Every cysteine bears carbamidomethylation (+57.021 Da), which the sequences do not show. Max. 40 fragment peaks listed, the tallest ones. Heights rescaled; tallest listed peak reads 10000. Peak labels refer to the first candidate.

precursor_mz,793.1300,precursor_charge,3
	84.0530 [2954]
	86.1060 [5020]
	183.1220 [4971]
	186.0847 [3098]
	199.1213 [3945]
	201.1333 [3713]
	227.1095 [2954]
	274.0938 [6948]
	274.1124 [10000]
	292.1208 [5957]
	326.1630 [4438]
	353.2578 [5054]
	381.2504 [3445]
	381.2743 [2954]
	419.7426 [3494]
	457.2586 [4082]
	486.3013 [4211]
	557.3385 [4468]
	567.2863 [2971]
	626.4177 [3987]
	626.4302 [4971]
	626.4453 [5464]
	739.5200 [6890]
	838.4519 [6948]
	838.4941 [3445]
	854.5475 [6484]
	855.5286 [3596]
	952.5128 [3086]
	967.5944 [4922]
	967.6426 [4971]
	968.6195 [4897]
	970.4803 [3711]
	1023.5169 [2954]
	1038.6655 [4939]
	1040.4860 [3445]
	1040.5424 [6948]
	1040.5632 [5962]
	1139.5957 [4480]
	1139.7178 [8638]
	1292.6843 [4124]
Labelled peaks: 381.2504 int IPLG; 567.2863 b6-NH3; 626.4177 y6; 739.5200 y7; 854.5475 y8; 967.6426 y9; 1023.5169 b11-NH3; 1038.6655 y10; 1040.5424 b11; 1139.5957 b12; 1139.7178 y11
Possible identities:
1) VGEAVQNTLGAVVTAIDIPLGLVK - 0.90
Formula: C107H185N27O33; Precursor mass error: +2.3 ppm; Intensity explained: 30%

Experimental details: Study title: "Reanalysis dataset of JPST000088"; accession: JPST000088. organism=Homo sapiens. Enzymatic digestion was performed using trypsin. Acquisition instrument: TripleTOF 5600.